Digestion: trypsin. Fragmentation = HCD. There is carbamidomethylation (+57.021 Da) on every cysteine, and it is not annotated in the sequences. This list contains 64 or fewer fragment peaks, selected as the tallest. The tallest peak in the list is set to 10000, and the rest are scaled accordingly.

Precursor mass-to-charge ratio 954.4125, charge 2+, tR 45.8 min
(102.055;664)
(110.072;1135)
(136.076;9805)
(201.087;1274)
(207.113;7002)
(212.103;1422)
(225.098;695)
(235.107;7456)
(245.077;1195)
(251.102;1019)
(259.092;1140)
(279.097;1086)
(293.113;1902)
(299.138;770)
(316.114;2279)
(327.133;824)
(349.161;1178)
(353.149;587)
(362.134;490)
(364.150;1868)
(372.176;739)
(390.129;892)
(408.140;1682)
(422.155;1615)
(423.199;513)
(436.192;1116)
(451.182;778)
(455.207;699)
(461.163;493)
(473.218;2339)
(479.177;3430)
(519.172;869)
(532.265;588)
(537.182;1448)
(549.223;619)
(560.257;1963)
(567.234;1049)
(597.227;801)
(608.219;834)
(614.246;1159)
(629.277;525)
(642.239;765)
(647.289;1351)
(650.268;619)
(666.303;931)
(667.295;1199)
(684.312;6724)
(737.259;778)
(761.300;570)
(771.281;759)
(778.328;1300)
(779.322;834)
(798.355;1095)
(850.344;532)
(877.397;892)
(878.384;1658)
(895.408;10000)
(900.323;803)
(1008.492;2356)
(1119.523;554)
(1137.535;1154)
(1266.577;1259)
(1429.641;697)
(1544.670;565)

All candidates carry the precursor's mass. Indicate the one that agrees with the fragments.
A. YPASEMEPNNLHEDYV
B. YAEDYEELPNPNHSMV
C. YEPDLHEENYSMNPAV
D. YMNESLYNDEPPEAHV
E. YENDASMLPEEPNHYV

(B)

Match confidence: 0.99
Labelled peaks:
895.408 → y8
136.076 → immonium Y
235.107 → b2
207.113 → a2
684.312 → y6
479.177 → b4
1008.492 → y9
473.218 → y4
316.114 → int. AED
560.257 → int. PNPNH
293.113 → int. YE
364.150 → b3
408.140 → int. EDY
878.384 → y8-NH3
422.155 → int. YEE
537.182 → int. EDYE
212.103 → int. PN
647.289 → int. PNPNHS
201.087 → int. AE
1266.577 → y11
245.077 → int. ED
349.161 → int. PNH
614.246 → a5
1137.535 → y10
259.092 → int. EE
110.072 → immonium H
436.192 → int. PNHS
798.355 → y7
279.097 → int. DY
567.234 → int. PNHSM
251.102 → int. DY-CO
666.303 → y6-H2O
877.397 → y8-H2O
390.129 → int. EDY-H2O
900.323 → b7
451.182 → a4
642.239 → b5
771.281 → b6
372.176 → int. EEL
455.207 → y4-H2O
1429.641 → y12
225.098 → int. HS
102.055 → immonium E
1544.670 → y13
1119.523 → y10-H2O
423.199 → int. PNPN
461.163 → b4-H2O